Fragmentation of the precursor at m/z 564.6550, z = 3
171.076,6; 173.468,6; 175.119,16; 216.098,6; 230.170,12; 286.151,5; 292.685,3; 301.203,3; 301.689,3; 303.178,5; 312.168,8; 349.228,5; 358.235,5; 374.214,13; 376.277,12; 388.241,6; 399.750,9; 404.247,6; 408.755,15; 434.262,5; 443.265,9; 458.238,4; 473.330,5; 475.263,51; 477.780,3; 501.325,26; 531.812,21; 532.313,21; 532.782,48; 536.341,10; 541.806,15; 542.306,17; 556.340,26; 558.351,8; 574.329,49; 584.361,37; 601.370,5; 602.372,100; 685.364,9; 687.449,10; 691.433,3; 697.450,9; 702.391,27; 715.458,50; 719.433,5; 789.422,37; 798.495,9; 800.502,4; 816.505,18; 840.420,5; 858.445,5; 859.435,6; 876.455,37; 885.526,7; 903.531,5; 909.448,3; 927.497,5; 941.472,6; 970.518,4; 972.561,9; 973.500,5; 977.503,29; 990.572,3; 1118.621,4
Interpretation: (+229.16)-ASLTITSSQVTAQR
Estimated confidence: 99%
Molecular formula: C68[13C]4H127N20[15N]O25
Calculated mass: 1690.9417 Da
Error: +0.9 ppm
Matched intensity: 66%
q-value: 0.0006
Source protein: Uncharacterized protein (CHLRE_14g616700v5, A0A2K3CXM6)
Observed mass: 1690.943 Da
Order taken from the database: none
Fragment annotation: 175.119 -> y1, 216.098 -> internal SQ, 230.170 -> tag ion, 286.151 -> y2-NH3, 301.203 -> b1, 303.178 -> y2, 374.214 -> y3, 388.241 -> b2, 458.238 -> y4-NH3, 473.330 -> a3, 475.263 -> y4, 501.325 -> b3, 574.329 -> y5, 584.361 -> b4-H2O, 602.372 -> b4, 685.364 -> y6-NH3, 697.450 -> b5-H2O, 702.391 -> y6, 715.458 -> b5, 789.422 -> y7, 798.495 -> b6-H2O, 816.505 -> b6, 858.445 -> y8-H2O, 859.435 -> y8-NH3, 876.455 -> y8, 885.526 -> b7-H2O, 903.531 -> b7, 972.561 -> b8-H2O, 977.503 -> y9, 990.572 -> b8, 1118.621 -> b9

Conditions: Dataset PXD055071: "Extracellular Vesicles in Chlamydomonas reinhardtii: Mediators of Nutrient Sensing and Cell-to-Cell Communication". Source species: Chlamydomonas reinhardtii. The study examines extracellular vesicles released by the green microalga Chlamydomonas reinhardtii at different growth stages and under nitrogen depletion. EV proteomes were compared across logarithmic growth, nitrogen depletion and plateau (stationary) stage cultures, each in triplicate. Recorded for this sample: material: extracellular vesicles from culture medium. Digestion of the proteins employed trypsin. The fragmentation method was HCD, and the measurements were made on Orbitrap Fusion.